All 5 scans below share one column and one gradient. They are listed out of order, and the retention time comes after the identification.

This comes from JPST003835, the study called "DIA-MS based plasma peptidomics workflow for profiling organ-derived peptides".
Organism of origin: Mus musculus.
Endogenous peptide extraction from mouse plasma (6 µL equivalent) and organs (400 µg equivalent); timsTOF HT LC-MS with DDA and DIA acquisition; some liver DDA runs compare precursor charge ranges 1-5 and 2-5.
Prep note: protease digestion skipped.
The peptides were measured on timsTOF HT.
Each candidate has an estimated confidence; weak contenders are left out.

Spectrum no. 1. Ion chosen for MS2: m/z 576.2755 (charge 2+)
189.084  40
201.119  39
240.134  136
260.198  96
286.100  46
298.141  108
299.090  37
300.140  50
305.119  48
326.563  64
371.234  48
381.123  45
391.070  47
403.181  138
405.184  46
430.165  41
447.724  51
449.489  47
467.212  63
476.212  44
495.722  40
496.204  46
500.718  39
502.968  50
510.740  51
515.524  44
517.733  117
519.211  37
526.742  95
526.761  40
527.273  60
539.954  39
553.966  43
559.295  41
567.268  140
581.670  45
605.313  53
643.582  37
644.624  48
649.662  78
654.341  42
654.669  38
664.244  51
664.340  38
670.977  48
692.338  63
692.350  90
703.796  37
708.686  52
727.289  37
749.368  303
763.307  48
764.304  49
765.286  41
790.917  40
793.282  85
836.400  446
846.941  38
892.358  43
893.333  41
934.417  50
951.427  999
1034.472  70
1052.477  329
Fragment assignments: b2 = 201.119, y2 = 260.198, b3-H2O = 298.141, y3-H2O = 371.234, b4 = 403.181, y9-H2O++ = 467.212, y9++ = 476.212, y10-H2O++ = 517.733, y10++ = 526.742, precursor-H2O++ = 567.268, y5 = 605.313, y6 = 692.350, y7 = 749.368, b8 = 763.307, y8 = 836.400, b9 = 892.358, y9-NH3 = 934.417, y9 = 951.427, y10-H2O = 1034.472, y10 = 1052.477
Proposed peptide: VTDSGSSEEKL, probability 99%
Recorded at 8.2 min

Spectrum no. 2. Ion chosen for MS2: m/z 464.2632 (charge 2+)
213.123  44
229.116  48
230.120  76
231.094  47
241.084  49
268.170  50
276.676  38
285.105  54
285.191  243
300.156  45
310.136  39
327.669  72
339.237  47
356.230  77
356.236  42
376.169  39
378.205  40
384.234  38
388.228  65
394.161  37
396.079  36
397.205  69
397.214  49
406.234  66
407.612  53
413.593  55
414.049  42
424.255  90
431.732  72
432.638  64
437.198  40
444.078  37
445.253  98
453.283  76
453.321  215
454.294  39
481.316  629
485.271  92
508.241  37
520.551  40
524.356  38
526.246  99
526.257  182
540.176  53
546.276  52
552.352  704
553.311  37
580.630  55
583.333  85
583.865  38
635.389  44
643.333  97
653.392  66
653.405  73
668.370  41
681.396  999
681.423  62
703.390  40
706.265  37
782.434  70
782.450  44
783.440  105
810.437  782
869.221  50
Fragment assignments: y2-H2O = 229.116, b3-NH3 = 268.170, b6++ = 276.676, b3 = 285.191, int. VAE = 300.156, y3 = 376.169, b8-NH3++ = 397.205, a5 = 453.321, b5 = 481.316, a6 = 524.356, y5 = 546.276, b6 = 552.352, y6 = 643.333, b7 = 681.396, b8 = 810.437
Proposed peptide: KGVPVAEEV, probability 99%
Recorded at 16.1 min

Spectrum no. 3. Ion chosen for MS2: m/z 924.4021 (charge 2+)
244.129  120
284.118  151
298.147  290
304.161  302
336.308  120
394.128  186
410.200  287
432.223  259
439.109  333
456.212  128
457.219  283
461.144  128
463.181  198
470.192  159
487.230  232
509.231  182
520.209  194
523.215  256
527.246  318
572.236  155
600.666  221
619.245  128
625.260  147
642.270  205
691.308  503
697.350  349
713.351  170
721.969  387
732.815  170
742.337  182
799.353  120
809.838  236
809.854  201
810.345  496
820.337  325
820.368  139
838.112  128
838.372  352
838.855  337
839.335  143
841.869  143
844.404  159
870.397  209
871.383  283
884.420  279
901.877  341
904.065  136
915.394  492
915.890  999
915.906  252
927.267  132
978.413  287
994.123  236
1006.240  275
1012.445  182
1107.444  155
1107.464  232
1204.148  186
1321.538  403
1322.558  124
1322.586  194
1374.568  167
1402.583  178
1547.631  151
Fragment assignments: y2 = 304.161, y3 = 432.223, b5 = 456.212, b6-H2O = 509.231, b6 = 527.246, b7 = 642.270, y6 = 691.308, y15++ = 809.838, y7 = 820.337, y16++ = 838.372, b17-H2O++ = 841.869, b9 = 870.397, precursor-H2O++ = 915.394, precursor-NH3++ = 915.890, y9 = 978.413, y10 = 1107.464, y12 = 1321.538, y13-H2O = 1374.568
Proposed peptide: ATGPEADVEGTEDGSQRE, probability 99%
Recorded at 10.3 min

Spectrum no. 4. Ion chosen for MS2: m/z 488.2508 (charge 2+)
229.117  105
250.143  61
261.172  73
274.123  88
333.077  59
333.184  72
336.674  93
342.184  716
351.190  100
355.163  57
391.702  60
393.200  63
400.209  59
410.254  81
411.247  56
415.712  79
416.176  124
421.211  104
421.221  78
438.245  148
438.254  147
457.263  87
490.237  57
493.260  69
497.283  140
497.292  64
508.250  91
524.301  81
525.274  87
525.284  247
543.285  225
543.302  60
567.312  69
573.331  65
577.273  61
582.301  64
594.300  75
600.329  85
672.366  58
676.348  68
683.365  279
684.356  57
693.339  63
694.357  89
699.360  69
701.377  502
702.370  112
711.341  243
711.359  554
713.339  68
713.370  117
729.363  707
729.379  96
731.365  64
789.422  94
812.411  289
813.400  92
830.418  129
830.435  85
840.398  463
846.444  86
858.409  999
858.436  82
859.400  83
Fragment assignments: y2-H2O = 229.117, b4-H2O = 438.245, b5-H2O = 525.274, b5 = 543.285, int. LRSW = 543.302, y5 = 676.348, b6-H2O = 711.359, b6 = 729.363, y6 = 789.422, a7 = 830.418, b7-H2O = 840.398, y7 = 846.444, b7 = 858.409
Proposed peptide: EGLRSWEV, probability 99%
Recorded at 24.2 min

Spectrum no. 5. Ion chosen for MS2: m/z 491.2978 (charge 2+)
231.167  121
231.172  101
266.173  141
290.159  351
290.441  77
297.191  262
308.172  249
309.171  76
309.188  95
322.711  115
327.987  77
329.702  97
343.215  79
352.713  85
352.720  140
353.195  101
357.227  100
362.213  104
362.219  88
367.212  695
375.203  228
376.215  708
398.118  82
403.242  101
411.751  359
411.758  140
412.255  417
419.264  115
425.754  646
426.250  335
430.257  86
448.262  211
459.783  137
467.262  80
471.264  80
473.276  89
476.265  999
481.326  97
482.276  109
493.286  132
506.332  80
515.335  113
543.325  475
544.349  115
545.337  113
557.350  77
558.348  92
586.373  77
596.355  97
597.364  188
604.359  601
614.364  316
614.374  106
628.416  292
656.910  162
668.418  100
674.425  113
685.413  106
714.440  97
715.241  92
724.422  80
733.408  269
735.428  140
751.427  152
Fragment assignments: y2 = 231.172, b3-H2O = 290.159, int. PAK = 297.191, b3 = 308.172, b7-H2O++ = 367.212, b7++ = 376.215, b8++ = 425.754, b5 = 476.265, y4 = 506.332, b6 = 604.359, y6 = 674.425, b7-H2O = 733.408, b7 = 751.427
Proposed peptide: HGLPAKFVI, probability 98%
Recorded at 27.1 min